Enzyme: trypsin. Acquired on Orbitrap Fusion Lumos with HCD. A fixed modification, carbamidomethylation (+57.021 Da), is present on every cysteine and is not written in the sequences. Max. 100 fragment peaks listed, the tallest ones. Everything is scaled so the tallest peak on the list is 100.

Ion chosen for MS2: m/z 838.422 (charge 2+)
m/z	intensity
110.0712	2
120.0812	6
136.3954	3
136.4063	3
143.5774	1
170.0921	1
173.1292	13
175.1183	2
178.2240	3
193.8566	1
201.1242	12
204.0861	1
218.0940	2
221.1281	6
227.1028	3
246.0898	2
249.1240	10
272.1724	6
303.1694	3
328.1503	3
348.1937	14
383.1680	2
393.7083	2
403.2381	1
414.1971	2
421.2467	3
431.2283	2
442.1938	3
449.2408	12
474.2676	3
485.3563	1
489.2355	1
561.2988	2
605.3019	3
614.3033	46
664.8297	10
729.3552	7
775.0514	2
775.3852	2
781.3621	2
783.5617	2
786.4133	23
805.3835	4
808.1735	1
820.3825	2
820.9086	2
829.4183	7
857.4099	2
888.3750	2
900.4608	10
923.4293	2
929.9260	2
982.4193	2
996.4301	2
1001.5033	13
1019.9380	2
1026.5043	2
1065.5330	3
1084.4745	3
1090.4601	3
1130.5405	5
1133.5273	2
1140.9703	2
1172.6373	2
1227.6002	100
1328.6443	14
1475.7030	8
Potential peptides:
- SIFTPETNPQSGLER 0.99
Chemical formula: C72H114N20O26
Monoisotopic mass: 1674.8213 Da
Matched intensity: 81%
Cleavages seen: 10 of 14
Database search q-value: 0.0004
Peptide ends: one end was not made by the enzyme
Order not fixed by the main ion series: S1-I2, P9-Q10, G12-E14
Matched peaks: y1 175.1183, y4 474.2676, y5 561.2988, y7 786.4133, y7(2+) 393.7083, y8 900.4608, y9 1001.5033, y10 1130.5405, y11 1227.6002, y11(2+) 614.3033, y12 1328.6443, y12(2+) 664.8297, y13 1475.7030, b2 201.1242, b3 348.1937, b4 449.2408, y11-18(2+) 605.3019, y13-18(2+) 729.3552, b4-18 431.2283, a2 173.1292, a4 421.2467, p-18(2+) 829.4183, internal FT-28 221.1281, internal PE 227.1028, internal FT 249.1240, internal TPE 328.1503, internal PETN 442.1938, immonium F 120.0812